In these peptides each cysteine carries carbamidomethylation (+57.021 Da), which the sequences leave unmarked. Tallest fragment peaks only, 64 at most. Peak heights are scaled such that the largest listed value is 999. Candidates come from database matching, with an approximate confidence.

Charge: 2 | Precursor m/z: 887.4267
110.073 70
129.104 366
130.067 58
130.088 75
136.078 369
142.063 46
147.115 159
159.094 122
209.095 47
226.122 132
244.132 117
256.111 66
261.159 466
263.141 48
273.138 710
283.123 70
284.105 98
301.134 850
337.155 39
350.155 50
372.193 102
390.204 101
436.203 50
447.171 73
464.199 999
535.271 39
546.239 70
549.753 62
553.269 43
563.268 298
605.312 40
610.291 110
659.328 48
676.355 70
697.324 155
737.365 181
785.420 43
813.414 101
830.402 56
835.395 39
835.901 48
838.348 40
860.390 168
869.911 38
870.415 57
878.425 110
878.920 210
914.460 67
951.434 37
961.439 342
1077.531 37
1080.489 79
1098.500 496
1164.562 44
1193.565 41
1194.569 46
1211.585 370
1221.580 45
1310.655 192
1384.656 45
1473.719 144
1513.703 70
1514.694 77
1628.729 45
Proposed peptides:
  NWYVLHTYSGYENK [confident]
Elemental formula: C83H112N20O24
Intensity explained: 92%
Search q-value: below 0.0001
Protein's organism: Carnobacterium divergens
Observed mass: 1772.839 Da
Order not fixed by the main ion series: none
Fragment assignments: 110.07: imm H; 129.10: y1-H2O; 130.09: y1-NH3; 136.08: imm Y; 147.12: y1; 159.09: imm W; 244.13: y2-NH3; 261.16: y2; 263.14: int(YV); 273.14: a2; 283.12: b2-H2O; 284.11: b2-NH3; 301.13: b2; 350.16: int(WY); 372.19: y3-H2O; 390.20: y3; 436.20: a3; 447.17: b3-NH3; 464.20: b3; 535.27: a4; 546.24: b4-NH3; 549.75: y9++; 553.27: y4; 563.27: b4; 610.29: y5; 659.33: b5-NH3; 676.36: b5; 697.32: y6; 737.37: y12++; 785.42: a6; 813.41: b6; 830.40: y13++; 860.39: y7; 878.43: parent-H2O++; 878.92: parent-NH3++; 914.46: b7; 961.44: y8; 1077.53: b8; 1080.49: y9-H2O; 1098.50: y9; 1164.56: b9; 1193.57: y10-H2O; 1194.57: y10-NH3; 1211.59: y10; 1221.58: b10; 1310.66: y11; 1384.66: b11; 1473.72: y12; 1513.70: b12; 1514.69: b12 13C

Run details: Sample conditions: material: bacterial cells; medium: meat simulation medium; time: exponential growth phase. The protease here was trypsin. Recorded with HCD fragmentation (instrument: Q Exactive HF-X).